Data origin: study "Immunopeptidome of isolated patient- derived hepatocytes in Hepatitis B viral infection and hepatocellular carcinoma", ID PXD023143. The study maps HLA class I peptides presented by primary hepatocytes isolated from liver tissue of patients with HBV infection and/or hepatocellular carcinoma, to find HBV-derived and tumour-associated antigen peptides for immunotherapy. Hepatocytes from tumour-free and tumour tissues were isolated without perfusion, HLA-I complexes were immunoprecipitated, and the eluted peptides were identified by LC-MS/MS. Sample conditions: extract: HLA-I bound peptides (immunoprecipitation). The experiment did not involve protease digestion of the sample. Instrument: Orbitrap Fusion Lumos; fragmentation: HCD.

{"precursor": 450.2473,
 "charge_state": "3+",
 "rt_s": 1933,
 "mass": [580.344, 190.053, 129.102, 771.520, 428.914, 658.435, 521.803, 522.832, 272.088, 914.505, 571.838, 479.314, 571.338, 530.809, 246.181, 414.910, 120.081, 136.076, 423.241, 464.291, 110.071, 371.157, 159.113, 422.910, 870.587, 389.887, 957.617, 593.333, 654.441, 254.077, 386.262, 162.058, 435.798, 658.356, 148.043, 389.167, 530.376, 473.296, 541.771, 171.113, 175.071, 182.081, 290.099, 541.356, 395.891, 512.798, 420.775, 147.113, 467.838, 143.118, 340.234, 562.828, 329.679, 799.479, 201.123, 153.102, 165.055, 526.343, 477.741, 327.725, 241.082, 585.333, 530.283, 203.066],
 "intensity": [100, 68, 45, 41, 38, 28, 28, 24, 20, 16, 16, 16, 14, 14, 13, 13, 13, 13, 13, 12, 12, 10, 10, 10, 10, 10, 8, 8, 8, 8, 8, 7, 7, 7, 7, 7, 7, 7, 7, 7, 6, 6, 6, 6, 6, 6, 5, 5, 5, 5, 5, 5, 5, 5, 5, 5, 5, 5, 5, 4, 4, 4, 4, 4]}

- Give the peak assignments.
  162.058 -> a1, 175.071 -> int(SS), 190.053 -> b1, 203.066 -> int(DS), 241.082 -> b2-CH4SO, 246.181 -> y2, 272.088 -> int(DSS-H2O), 290.099 -> int(DSS), 386.262 -> y6++, 389.167 -> int(DSSV), 428.914 -> p-CH4SO+++, 435.798 -> y7++, 479.314 -> y8++, 522.832 -> y9++, 526.343 -> int(IQRK), 530.376 -> y4, 541.356 -> int(QRKK), 571.338 -> y10-H2O++, 571.838 -> y10-H2O++ isotope, 580.344 -> y10++, 658.435 -> y5, 771.520 -> y6, 870.587 -> y7, 957.617 -> y8

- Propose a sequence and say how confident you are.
    [Acetyl]-M[Oxidation]DSSVIQRKKV, 99%

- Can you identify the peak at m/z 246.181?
  At m/z 246.181: y2, corresponding to the last 2 residues (KV), charge 1+.

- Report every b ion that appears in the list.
  b1.

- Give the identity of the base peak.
  Assignment for m/z 580.344: y10++, i.e. the last 10 residues (DSSVIQRKKV), charge 2+.